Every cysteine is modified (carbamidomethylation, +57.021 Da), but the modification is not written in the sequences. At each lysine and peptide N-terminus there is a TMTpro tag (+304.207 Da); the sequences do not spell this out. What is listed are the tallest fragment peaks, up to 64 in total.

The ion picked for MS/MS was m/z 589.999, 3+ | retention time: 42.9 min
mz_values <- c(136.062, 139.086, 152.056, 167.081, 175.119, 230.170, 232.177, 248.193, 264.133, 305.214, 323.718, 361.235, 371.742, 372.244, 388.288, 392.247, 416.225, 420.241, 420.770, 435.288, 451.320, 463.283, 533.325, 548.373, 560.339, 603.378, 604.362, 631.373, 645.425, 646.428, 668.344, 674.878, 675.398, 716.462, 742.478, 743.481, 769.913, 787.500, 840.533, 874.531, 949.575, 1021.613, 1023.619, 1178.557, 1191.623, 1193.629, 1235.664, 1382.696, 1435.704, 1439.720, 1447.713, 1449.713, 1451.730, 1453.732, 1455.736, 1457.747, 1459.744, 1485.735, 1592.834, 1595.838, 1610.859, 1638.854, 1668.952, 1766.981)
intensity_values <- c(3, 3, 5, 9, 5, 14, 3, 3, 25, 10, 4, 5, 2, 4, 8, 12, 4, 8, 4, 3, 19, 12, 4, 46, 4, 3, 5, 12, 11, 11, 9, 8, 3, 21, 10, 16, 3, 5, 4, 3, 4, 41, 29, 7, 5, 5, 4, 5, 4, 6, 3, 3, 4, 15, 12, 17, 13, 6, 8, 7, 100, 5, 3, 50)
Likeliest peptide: DIAANEENRK
ID confidence: 90%
Lower-ranked matches: none in contention
Modifications: only the fixed ones | Bond coverage: 6 of 9 | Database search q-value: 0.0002 | Protein's organism: Mus musculus | Residues whose order the peaks leave open: N5-E7, N8-R9
Fragment annotation:
- tag ion, 305.214
- y3^2, 361.235
- a1, 392.247
- b1, 420.241
- y1, 451.320
- b2, 533.325
- b3, 604.362
- y9^2, 674.878
- b4, 675.398
- y8, 1235.664

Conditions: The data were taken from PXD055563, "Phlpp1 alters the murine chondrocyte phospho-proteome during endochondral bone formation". Biological source: Mus musculus. Sample conditions: material: chondrocytes; extract: phosphopeptide enriched (Fe-NTA); fraction: 08. Cleavage enzyme: trypsin. The experiment used Orbitrap Fusion Lumos as its mass spectrometer.